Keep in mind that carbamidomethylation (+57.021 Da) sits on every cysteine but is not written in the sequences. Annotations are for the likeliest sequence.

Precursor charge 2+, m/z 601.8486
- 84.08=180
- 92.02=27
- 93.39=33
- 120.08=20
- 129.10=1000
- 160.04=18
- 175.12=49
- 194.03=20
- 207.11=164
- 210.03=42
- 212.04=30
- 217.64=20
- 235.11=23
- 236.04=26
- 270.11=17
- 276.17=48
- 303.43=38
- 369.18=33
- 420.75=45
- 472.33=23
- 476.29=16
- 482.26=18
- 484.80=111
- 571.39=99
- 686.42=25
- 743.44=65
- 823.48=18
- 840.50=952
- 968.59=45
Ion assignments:
ion	m/z
y1+	175.12
y4+	472.33
y5+	571.39
y6+	686.42
y7+	743.44
y8+	840.50
y8++	420.75
y9+	968.59
y9++	484.80
b2+	235.11
y9-NH3++	476.29
a2+	207.11
PGD internal	270.11
FK internal	276.17
PGDV internal	369.18
PGDVI internal	482.26
Imm-K-NH3	84.08
Imm-F	120.08
Assignment: SFKPGDVILAR
Probability: 0.99
Also possible: -
Elemental formula: C55H91N15O15
Precursor error: +0.6 ppm
Matched intensity: 60%
Cleavages seen: 7 of 10
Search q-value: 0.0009
Stretches of unproven order: S1-F2, I8-A10

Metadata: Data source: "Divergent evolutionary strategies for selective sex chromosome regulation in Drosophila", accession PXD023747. The sample analysed here came from Drosophila virilis. The sample: treatment: FLAG-only control pull-down; extract: anti-FLAG affinity purification, on-bead tryptic digest. Peptides were generated by digestion with trypsin. The instrument was Q Exactive HF, and the fragmentation method was HCD.